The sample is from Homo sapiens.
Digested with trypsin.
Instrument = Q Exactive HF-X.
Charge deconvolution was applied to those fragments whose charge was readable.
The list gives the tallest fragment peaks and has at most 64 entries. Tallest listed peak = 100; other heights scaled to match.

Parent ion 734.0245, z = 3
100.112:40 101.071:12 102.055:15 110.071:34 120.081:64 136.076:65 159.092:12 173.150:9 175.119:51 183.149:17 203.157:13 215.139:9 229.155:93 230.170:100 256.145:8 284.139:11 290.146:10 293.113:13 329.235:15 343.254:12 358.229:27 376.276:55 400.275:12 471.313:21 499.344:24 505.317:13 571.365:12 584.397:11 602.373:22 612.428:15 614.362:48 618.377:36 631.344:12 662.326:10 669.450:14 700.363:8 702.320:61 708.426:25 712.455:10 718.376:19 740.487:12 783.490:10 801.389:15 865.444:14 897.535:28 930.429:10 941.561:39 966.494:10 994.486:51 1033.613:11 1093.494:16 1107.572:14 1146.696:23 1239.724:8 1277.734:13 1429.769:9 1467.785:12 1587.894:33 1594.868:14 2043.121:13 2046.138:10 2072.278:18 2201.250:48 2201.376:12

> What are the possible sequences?
[TMT6plex]-QLC[Carbamidomethyl]SFEIYEVPWEDR (99%)

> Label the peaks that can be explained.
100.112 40 ?
101.071 12 immonium Q
102.055 15 immonium E
110.071 34 ?
120.081 64 immonium F
136.076 65 immonium Y
159.092 12 immonium W
173.150 9 ?
175.119 51 y1
183.149 17 ?
203.157 13 ?
215.139 9 ?
229.155 93 ?
230.170 100 intact tag
256.145 8 ?
284.139 11 ?
290.146 10 y2
293.113 13 ?
329.235 15 ?
343.254 12 ?
358.229 27 b1
376.276 55 ?
400.275 12 ?
471.313 21 b2
499.344 24 ?
505.317 13 ?
571.365 12 ?
584.397 11 ?
602.373 22 ?
612.428 15 ?
614.362 48 ?
618.377 36 ?
631.344 12 b3
662.326 10 ?
669.450 14 ?
700.363 8 b4-18
702.320 61 y5
708.426 25 ?
712.455 10 ?
718.376 19 b4
740.487 12 ?
783.490 10 ?
801.389 15 y6
865.444 14 b5
897.535 28 ?
930.429 10 y7
941.561 39 ?
966.494 10 a6
994.486 51 b6
1033.613 11 ?
1093.494 16 y8
1107.572 14 b7
1146.696 23 ?
1239.724 8 ?
1277.734 13 ?
1429.769 9 ?
1467.785 12 ?
1587.894 33 ?
1594.868 14 ?
2043.121 13 ?
2046.138 10 ?
2072.278 18 ?
2201.250 48 ?
2201.376 12 ?

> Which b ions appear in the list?
b1, b2, b3, b4, b5, b6 and b7.

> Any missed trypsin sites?
Missed cleavages: none.

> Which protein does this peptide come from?
Cystatin-S (CST4, P01036), residues 116 to 130.